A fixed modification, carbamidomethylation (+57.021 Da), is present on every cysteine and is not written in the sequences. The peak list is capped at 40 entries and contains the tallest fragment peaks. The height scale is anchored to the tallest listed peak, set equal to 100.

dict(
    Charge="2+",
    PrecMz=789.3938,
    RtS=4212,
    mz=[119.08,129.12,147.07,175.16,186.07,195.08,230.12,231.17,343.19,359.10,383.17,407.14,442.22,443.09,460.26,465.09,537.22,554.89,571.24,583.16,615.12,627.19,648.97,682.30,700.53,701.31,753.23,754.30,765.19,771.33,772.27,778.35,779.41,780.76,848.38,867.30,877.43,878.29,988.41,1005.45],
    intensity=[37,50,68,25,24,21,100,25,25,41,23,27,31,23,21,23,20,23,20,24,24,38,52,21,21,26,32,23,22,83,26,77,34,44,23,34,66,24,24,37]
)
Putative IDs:
1. TQETLQVECTQLK (firm, 99%)
Precursor mass error: -2.3 ppm
From protein: Centromere-associated protein E (Cenpe, Q6RT24)
Residues: 1351-1363
Organism: Mus musculus
Measured neutral mass: 1576.773 Da
Stretches of unproven order: T1-Q2, E8-L12
What each peak is:
y1	147.07
y6	778.35
y7	877.43
y8	1005.45
b2	230.12
b3	359.10
b4	460.26
b6	701.31
y1-H2O	129.12
y8-NH3	988.41
b4-H2O	442.22
prec-H2O 2+	780.76
y6 isotope	779.41
y7 isotope	878.29

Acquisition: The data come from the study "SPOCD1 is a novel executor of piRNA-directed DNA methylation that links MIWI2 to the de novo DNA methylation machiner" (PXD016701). This sample is of Mus musculus origin. Sample conditions: material: foetal testis; time: embryonic day 16.5; genotype: Spocd1 HA-tagged (Spocd1HA/+); treatment: benzonase; extract: anti-HA immunoprecipitation. Proteins were subjected to digestion with trypsin. Peptides were fragmented with HCD and the spectra were recorded on Orbitrap Fusion Lumos. Fragments were measured at unit resolution, so match them within 0.5 m/z.